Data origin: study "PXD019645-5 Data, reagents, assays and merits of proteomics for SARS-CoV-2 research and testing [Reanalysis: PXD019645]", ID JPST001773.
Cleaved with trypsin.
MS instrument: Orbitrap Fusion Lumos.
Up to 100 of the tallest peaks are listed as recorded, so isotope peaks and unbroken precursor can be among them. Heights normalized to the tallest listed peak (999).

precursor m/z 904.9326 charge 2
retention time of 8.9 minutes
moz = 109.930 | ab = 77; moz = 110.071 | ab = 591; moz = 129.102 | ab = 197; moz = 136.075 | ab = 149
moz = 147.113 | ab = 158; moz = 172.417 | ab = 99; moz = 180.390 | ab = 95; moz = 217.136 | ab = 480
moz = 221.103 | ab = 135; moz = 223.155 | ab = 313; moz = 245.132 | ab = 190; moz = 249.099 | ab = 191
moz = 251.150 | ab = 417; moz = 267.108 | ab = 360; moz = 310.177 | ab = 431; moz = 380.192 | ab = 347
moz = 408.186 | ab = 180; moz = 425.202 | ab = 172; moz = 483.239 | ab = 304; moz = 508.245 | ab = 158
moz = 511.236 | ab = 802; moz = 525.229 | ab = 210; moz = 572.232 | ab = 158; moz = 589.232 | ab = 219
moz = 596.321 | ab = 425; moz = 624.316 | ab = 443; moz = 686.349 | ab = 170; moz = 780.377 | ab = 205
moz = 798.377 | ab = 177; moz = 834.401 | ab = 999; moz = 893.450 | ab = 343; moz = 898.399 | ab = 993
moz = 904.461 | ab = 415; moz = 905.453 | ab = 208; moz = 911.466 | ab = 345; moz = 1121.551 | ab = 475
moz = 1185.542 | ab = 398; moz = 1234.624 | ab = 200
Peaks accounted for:
- 147.11: y1+
- 310.18: y2+
- 425.20: y3+
- 572.23: y4+
- 898.40: y7+
- 1185.54: y10+
- 245.13: b2+
- 511.24: b4+
- 624.32: b5+
- 798.38: b7+
- 911.47: b8+
- 129.10: y1-H2O+
- 834.40: y7-CH4SO+
- 1121.55: y10-CH4SO+
- 1234.62: y11-CH4SO+
- 780.38: b7-H2O+
- 893.45: b8-H2O+
- 217.14: a2+
- 483.24: a4+
- 596.32: a5+
- 223.16: internal HL-CO
- 249.10: internal EH-H2O
- 251.15: internal HL
- 267.11: internal EH
- 380.19: internal LEH
- 589.23: internal PTQM[Oxidation]D
- 110.07: imm H
- 136.08: imm Y
Peptide call: MLEHLSSLPTQM[Oxidation]DYK [99%]
Mods: oxidation on M12
Chemical formula: C78H125N19O26S2
Monoisotopic mass: 1807.8485 Da
Intensity explained: 86%
Cleavages seen: 9 of 14
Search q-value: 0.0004